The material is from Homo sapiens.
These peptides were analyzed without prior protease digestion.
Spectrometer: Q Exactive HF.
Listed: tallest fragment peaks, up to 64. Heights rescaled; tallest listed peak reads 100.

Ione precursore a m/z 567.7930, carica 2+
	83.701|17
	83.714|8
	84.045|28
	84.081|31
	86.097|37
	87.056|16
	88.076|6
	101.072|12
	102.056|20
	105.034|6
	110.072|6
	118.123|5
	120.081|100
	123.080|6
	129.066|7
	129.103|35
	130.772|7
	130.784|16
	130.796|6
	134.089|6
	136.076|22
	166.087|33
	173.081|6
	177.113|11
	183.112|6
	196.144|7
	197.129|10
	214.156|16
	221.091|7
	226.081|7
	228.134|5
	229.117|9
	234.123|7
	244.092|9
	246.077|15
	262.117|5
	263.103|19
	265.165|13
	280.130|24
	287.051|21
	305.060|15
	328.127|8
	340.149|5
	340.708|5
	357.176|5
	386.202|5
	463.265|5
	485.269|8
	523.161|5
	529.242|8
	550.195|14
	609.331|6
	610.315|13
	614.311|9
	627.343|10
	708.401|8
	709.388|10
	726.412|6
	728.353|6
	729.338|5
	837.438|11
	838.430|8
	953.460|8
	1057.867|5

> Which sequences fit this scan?
QIKQEVENF (confidence 99%)

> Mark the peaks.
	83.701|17 unassigned
	83.714|8 unassigned
	84.045|28 E-H2O immonium
	84.081|31 K-NH3 immonium
	86.097|37 L/I immonium
	87.056|16 N immonium
	88.076|6 unassigned
	101.072|12 a1
	102.056|20 E immonium
	105.034|6 unassigned
	110.072|6 unassigned
	118.123|5 unassigned
	120.081|100 F immonium
	123.080|6 unassigned
	129.066|7 unassigned
	129.103|35 unassigned
	130.772|7 unassigned
	130.784|16 unassigned
	130.796|6 unassigned
	134.089|6 unassigned
	136.076|22 unassigned
	166.087|33 y1
	173.081|6 unassigned
	177.113|11 unassigned
	183.112|6 unassigned
	196.144|7 unassigned
	197.129|10 unassigned
	214.156|16 a2
	221.091|7 unassigned
	226.081|7 unassigned
	228.134|5 unassigned
	229.117|9 unassigned
	234.123|7 unassigned
	244.092|9 unassigned
	246.077|15 unassigned
	262.117|5 y2-H2O
	263.103|19 y2-NH3
	265.165|13 unassigned
	280.130|24 y2
	287.051|21 unassigned
	305.060|15 unassigned
	328.127|8 unassigned
	340.149|5 unassigned
	340.708|5 unassigned
	357.176|5 internal-QEV
	386.202|5 internal-KQE
	463.265|5 unassigned
	485.269|8 internal-KQEV
	523.161|5 unassigned
	529.242|8 unassigned
	550.195|14 unassigned
	609.331|6 b5-H2O
	610.315|13 b5-NH3
	614.311|9 unassigned
	627.343|10 b5
	708.401|8 b6-H2O
	709.388|10 b6-NH3
	726.412|6 b6
	728.353|6 unassigned
	729.338|5 unassigned
	837.438|11 b7-H2O
	838.430|8 b7-NH3
	953.460|8 unassigned
	1057.867|5 unassigned

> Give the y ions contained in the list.
y1 and y2.

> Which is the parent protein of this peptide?
La-related protein 1 (LARP1, Q6PKG0), residues 701 to 709.

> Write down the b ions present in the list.
b5 and b6.